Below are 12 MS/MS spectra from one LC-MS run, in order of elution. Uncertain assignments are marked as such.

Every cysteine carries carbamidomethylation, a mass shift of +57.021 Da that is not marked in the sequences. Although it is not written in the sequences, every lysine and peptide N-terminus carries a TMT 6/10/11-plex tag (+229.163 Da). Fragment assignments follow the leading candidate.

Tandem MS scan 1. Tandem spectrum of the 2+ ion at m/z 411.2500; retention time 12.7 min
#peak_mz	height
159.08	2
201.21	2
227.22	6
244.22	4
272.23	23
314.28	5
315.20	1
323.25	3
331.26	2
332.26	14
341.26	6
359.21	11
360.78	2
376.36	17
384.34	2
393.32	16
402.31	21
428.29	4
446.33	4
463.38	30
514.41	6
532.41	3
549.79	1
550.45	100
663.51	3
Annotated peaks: -
Leading candidate: no confident match

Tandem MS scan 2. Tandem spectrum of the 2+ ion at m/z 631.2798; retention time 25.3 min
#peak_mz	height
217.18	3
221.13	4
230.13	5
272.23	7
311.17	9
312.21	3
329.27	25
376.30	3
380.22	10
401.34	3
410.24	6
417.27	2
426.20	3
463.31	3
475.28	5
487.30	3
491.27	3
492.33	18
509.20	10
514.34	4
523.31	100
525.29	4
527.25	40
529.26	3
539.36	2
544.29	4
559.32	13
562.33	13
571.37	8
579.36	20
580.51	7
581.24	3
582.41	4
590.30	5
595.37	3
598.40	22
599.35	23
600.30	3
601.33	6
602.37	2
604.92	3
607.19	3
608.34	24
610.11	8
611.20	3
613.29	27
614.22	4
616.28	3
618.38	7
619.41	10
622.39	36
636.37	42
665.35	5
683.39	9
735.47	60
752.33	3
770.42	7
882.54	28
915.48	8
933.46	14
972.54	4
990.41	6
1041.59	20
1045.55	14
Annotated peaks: -
Leading candidate: unassigned

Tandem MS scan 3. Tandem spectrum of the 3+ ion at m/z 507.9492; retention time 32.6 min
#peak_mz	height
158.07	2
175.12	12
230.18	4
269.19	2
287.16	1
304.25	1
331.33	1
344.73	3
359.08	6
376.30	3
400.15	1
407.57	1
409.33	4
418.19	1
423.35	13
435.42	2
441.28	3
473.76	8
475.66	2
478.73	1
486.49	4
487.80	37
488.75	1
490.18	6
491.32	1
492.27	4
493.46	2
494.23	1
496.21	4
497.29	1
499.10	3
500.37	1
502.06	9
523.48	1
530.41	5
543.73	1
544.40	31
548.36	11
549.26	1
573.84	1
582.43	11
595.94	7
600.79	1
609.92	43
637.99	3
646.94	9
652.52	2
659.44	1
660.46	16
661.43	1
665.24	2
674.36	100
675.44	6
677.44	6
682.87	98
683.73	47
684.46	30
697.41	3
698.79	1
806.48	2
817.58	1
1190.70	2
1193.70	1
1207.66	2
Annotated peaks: 175.12 (y1) | 435.42 (y3) | 548.36 (y4) | 677.44 (y5) | 582.43 (y7 2+) | 423.35 (b3 2+) | 487.80 (b4 2+) | 544.40 (b5 2+) | 609.92 (b6 2+) | 674.36 (b7 2+) | 530.41 (y4-H2O) | 660.46 (y5-NH3) | 502.06 (precursor-H2O 3+) | 549.26 (y4 13C) | 661.43 (y5-NH3 13C)
Leading candidate: EKEELMER (0.98)

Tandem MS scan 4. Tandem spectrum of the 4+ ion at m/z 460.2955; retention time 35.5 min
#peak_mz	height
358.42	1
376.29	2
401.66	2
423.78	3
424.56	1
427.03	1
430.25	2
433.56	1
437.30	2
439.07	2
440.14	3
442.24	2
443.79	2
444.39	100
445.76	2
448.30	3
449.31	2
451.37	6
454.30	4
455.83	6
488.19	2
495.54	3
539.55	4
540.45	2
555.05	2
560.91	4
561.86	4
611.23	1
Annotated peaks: -
Leading candidate: not identified

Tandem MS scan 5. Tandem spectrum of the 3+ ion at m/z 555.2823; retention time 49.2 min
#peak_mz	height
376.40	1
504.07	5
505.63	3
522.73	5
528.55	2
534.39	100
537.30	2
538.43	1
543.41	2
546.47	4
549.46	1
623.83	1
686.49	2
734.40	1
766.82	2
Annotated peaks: -
Leading candidate: unknown

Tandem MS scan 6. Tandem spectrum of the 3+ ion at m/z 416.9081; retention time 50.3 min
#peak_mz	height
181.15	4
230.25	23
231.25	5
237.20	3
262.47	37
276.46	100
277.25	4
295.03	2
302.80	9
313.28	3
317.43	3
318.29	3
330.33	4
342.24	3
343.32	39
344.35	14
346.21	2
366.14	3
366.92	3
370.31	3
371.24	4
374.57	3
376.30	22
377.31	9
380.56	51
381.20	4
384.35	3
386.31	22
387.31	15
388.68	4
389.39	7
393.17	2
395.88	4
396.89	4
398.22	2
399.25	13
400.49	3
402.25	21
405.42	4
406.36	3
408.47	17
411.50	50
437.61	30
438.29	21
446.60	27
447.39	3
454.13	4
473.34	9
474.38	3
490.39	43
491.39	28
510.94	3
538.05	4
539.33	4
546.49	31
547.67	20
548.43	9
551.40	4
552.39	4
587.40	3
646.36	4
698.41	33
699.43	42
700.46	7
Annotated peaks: -
Leading candidate: unknown

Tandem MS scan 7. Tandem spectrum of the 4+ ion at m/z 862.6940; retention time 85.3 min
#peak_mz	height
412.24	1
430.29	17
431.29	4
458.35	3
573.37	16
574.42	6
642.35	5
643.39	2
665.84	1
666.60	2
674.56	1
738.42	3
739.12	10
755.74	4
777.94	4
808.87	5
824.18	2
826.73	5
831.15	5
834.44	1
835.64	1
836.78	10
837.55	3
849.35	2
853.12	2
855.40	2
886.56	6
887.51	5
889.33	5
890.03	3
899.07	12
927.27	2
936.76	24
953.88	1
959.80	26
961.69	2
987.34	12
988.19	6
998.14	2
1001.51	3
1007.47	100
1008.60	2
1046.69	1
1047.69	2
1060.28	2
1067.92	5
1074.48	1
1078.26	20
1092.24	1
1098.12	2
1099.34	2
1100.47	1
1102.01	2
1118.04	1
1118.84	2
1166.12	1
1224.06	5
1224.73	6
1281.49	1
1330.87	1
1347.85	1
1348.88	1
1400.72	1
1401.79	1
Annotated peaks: -
Leading candidate: no confident match

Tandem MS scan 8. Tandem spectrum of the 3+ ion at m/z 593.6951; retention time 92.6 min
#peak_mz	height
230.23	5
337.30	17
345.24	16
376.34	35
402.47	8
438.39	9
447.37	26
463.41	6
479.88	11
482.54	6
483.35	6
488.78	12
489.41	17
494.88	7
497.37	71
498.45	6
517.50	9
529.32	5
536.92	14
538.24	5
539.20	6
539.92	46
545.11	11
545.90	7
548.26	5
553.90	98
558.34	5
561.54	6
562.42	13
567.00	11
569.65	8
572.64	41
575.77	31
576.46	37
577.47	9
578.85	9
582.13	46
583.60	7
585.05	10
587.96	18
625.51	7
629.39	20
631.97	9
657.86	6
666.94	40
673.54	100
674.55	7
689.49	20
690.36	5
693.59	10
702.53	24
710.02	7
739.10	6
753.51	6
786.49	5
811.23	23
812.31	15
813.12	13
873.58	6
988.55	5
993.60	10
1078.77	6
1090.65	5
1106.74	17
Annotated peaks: 376.34 (y1) | 489.41 (y2) | 576.46 (y3) | 673.54 (y4) | 337.30 (y4 2+) | 786.49 (y5) | 583.60 (y9 2+) | 631.97 (y10 2+) | 517.50 (b2) | 993.60 (b7) | 497.37 (b7 2+) | 1106.74 (b8) | 553.90 (b8 2+) | 702.53 (b11 2+) | 545.11 (b8-H2O 2+) | 693.59 (b11-H2O 2+ or b4-H2O) | 587.96 (precursor-H2O 3+) | 577.47 (y3 13C) | 674.55 (y4 13C)
Leading candidate: RMPPPANLPSLK (0.90)

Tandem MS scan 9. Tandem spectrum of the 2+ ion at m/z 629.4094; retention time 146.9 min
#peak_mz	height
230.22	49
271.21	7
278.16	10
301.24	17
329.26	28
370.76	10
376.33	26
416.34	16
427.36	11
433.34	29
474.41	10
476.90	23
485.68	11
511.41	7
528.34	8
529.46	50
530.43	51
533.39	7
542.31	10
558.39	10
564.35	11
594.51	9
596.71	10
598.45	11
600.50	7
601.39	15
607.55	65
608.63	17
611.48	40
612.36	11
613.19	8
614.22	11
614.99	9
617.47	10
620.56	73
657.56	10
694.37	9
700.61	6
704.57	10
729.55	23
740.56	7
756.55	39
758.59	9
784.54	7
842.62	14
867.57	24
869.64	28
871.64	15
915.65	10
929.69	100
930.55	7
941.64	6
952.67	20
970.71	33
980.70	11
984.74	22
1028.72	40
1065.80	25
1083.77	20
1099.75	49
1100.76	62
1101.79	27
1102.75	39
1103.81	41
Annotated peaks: 601.39 (y5) | 301.24 (y5 2+) | 700.61 (y6) | 941.64 (y8) | 558.39 (b3) | 657.56 (b4) | 758.59 (b5) | 871.64 (b6) | 984.74 (b7) | 1083.77 (b8) | 427.36 (b2-H2O) | 740.56 (b5-H2O) | 1065.80 (b8-H2O) | 530.43 (a3) | 620.56 (precursor-H2O 2+)
Leading candidate: SQLVTLLVR (0.80)

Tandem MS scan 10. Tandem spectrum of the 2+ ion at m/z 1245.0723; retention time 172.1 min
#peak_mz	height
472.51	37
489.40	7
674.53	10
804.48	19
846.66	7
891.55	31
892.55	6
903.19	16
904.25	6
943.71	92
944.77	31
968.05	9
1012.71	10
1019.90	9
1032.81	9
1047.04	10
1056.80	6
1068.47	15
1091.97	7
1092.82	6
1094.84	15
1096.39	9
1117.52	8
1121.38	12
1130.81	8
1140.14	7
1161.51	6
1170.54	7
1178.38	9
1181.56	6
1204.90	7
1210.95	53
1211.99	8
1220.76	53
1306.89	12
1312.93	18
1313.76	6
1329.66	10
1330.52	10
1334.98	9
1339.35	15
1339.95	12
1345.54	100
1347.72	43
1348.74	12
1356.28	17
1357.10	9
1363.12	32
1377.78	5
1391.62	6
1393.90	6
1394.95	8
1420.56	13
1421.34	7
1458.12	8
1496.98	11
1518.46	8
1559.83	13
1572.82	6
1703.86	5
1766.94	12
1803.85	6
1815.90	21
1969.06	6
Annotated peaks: -
Leading candidate: none found

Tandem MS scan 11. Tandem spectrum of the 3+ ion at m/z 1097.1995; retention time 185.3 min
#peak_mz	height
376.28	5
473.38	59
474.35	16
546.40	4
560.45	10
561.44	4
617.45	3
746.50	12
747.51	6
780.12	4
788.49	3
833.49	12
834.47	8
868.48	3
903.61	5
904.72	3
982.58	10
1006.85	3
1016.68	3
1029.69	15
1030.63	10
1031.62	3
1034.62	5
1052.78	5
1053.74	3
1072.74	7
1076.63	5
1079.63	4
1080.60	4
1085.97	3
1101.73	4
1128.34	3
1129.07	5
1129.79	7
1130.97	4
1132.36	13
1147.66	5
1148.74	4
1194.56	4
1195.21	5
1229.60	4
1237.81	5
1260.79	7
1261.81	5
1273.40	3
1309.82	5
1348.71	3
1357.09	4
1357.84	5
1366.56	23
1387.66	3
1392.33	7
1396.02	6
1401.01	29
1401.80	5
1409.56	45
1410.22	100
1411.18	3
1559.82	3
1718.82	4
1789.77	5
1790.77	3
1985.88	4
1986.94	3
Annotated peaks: 376.28 (y1) | 473.38 (y2) | 560.45 (y3) | 788.49 (y5) | 903.61 (y6) | 1034.62 (y7) | 1147.66 (y8) | 1260.79 (y9) | 546.40 (b4) | 617.45 (b5) | 746.50 (b6) | 833.49 (b7) | 1029.69 (b9) | 1409.56 (b25 2+) | 1016.68 (y7-H2O) | 1129.79 (y8-H2O) | 474.35 (y2 13C) | 561.44 (y3 13C) | 747.51 (b6 13C) | 834.47 (b7 13C) | 904.72 (y6 13C) | 1030.63 (b9 13C) | 1130.97 (y8-H2O 13C) | 1261.81 (y9 13C)
Leading candidate: GSATAESPVACSNSCSSFILMDDLSPK (0.99)

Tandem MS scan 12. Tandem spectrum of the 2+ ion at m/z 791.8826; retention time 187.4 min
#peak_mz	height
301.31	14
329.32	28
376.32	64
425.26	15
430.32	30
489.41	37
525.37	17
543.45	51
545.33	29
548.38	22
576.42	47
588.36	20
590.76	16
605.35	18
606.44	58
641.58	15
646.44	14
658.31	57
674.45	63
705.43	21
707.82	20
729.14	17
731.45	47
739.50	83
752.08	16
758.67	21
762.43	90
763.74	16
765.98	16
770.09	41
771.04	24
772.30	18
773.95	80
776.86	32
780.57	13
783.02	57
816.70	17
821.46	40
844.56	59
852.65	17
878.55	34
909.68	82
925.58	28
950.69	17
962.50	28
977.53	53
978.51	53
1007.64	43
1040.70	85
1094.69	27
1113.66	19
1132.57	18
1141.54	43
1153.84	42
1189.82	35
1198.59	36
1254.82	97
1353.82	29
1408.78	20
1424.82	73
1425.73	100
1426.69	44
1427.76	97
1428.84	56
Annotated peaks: -
Leading candidate: unassigned

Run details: The sample material stems from Homo sapiens. Recorded for this sample: run type: fraction series; strain: Jurkat; material: cells; health: T-cell acute lymphoblastic leukemia cell line; time: 4 hours; tmt channels: vehicle (DMSO) x3, ALV1 1 µM, ALV2 1 µM; fraction: 18. Protease used: trypsin. Note that the data were acquired on Orbitrap Fusion Lumos with CID fragmentation. Fragments were measured at unit resolution, so match them within 0.5 m/z.